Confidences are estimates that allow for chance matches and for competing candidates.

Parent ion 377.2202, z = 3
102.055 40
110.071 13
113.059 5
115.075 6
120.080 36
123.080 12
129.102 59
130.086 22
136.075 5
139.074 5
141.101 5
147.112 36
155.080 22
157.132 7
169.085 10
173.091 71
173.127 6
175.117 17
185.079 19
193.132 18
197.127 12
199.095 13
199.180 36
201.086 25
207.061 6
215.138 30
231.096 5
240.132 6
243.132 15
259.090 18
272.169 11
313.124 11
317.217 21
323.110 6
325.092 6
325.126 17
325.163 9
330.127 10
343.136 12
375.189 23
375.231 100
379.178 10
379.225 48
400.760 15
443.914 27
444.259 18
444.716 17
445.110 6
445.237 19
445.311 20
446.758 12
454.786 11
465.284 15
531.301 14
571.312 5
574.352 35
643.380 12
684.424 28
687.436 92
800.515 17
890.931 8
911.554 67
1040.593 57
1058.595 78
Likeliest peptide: AEEILEKGLK (99%)
Mods: none | Formula: C50H88N12O17 | Theoretical neutral mass: 1128.6390 Da | Error: -0.2 ppm | Matched intensity: 52% | Backbone bonds with an ion: 8 of 9 | Protein's organism: Homo sapiens | Precursor neutral mass: 1128.639 Da | Stretches of unproven order: G8-L9
Annotated peaks: E immonium = 102.055 | y1-H2O = 129.102 | y1-NH3 = 130.086 | y1 = 147.112 | a2 = 173.091 | b2 = 201.086 | internal EI-CO = 215.138 | internal EE-CO = 231.096 | internal EI = 243.132 | internal EE = 259.090 | y3 = 317.217 | b3 = 330.127 | y7(2+) = 400.760 | y4 = 445.311 | y8(2+) = 465.284 | y5 = 574.352 | y6 = 687.436 | y7 = 800.515 | y8-H2O = 911.554 | y9-H2O = 1040.593 | y9 = 1058.595

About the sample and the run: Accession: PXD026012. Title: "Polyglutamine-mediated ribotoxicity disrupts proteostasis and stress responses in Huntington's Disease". The study's record names Homo sapiens and Mus musculus. The sample: method: HCD, Orbitrap MS/MS peak list (MaxQuant). Protease for the digest: trypsin. Where isotope peaks gave a fragment's charge, it was converted to its singly charged m/z.